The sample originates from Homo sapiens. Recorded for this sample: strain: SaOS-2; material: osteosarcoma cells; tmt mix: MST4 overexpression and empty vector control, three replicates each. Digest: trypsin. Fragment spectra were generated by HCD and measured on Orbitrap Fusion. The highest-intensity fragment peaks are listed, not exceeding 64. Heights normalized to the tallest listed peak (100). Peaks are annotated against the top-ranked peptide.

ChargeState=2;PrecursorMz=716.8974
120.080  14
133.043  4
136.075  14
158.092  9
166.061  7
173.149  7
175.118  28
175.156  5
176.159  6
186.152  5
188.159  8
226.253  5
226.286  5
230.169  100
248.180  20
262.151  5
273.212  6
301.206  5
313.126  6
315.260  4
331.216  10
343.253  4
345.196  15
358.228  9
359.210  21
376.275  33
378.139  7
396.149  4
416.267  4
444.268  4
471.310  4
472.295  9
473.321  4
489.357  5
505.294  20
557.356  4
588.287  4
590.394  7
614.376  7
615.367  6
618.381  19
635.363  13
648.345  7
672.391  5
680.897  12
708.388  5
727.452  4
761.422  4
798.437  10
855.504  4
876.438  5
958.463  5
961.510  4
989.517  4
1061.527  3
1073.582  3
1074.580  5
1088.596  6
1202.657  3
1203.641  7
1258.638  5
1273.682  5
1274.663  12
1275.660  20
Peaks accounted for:
  376.275 y1+ +K(tmt)
  961.510 y5+
  1074.580 y6+ +L
  359.210 b1+ +(tmt)-E
  472.295 b2+ +L
  635.363 b3+ +Y
  798.437 b4+ +Y
  958.463 b5+ +C(cam)
  331.216 a1+
  708.388 prec-NH3++
  133.043 C(cam) immonium
  136.075 Y immonium
  230.169 whole tag
Hits: {"(tmt)-ELYYC(cam)VK(tmt)": 0.99}
Mods: a TMT 6/10/11-plex tag on the N-terminus, carbamidomethylation on C5 and a TMT 6/10/11-plex tag on K7
Precursor error: -2.5 ppm
Matched intensity: 38%
From protein: MAP kinase-activating death domain protein (MADD, Q8WXG6)
Protein's organism: Homo sapiens
Measured neutral mass: 1431.780 Da